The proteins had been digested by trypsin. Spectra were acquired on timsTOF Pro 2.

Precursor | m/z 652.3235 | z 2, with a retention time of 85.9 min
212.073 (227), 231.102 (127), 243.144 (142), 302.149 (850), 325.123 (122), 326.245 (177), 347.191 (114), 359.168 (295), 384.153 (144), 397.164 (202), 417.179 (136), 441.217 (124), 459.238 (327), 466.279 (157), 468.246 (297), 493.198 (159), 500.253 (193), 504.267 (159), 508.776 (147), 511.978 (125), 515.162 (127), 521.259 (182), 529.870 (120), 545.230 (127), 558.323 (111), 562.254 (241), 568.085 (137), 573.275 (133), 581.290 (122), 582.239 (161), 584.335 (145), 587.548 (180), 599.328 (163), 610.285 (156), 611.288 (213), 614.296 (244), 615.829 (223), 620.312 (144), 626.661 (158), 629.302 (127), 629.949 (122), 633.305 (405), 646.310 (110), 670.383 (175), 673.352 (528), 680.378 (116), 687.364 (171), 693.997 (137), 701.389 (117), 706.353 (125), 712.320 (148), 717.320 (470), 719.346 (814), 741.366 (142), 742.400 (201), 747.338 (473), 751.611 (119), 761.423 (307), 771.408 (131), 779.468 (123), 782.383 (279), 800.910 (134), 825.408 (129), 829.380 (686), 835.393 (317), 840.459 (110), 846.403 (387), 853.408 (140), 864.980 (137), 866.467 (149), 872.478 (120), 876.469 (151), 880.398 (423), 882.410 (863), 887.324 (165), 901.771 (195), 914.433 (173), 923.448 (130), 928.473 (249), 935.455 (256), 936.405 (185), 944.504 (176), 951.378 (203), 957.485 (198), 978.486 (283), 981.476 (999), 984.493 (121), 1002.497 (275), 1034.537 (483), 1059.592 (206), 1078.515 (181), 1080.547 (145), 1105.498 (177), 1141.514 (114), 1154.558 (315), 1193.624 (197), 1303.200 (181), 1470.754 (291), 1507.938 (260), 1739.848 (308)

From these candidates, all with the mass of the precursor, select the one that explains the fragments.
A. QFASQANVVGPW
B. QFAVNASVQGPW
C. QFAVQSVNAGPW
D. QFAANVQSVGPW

A, namely QFASQANVVGPW. Compare the matched b and y ions: 9 for A, 4 for B, 4 for C and 5 for D.

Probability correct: 0.99
Peak assignments: 302.149 (y2), 359.168 (y3), 417.179 (b4-NH3), 545.230 (b5-NH3), 562.254 (b5), 633.305 (b6), 719.346 (a7), 742.400 (y7), 747.338 (b7), 829.380 (b8-NH3), 846.403 (b8), 853.408 (y8-NH3), 957.485 (y9), 984.493 (b10-H2O), 1002.497 (b10)